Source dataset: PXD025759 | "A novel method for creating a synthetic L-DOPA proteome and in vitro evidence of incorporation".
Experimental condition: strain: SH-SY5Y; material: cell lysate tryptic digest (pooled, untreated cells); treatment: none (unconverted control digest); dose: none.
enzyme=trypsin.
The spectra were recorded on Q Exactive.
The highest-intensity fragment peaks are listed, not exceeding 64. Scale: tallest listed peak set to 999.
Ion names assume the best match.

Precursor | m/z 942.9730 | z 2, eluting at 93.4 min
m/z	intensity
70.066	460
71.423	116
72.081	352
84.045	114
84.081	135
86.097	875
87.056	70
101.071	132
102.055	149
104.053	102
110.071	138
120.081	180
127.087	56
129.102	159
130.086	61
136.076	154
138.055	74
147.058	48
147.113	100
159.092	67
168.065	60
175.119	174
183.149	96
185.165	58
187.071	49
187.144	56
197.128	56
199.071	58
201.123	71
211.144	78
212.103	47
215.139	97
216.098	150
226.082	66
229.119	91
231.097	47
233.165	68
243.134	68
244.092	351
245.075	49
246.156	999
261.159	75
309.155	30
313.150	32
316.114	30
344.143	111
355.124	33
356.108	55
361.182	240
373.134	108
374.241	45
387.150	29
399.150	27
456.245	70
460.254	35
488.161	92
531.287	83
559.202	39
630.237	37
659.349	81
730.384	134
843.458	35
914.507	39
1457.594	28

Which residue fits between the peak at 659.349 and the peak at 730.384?
It works out to 71.035, which fits alanine (A) (residue mass 71.037).

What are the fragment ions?
175.119,y1
246.156,y2
361.182,y3
460.254,y4
531.287,y5
659.349,y6
730.384,y7
843.458,y8
914.507,y9
244.092,b2
373.134,b3
488.161,b4
559.202,b5
630.237,b6
226.082,b2-H2O
355.124,b3-H2O
356.108,b3-NH3
87.056,a1
216.098,a2
187.071,internal DA
215.139,internal EL-CO
243.134,internal EL
245.075,internal ED
316.114,internal EDA
387.150,internal EDAA
72.081,immonium V
84.045,immonium E-H2O
86.097,immonium L/I
101.071,immonium Q
102.055,immonium E

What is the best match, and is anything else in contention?
NEEDAAELVALAQAVN(deam)AR - high, 99%

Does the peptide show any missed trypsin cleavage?
Count: 0.

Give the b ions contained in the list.
b2, b3, b4, b5 and b6.

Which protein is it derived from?
Ubiquitin-like modifier-activating enzyme 1 (UBA1, P22314), residues 351 to 368.

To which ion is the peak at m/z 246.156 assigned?
m/z 246.156, ion y2, the last 2 residues (AR), charge 1+.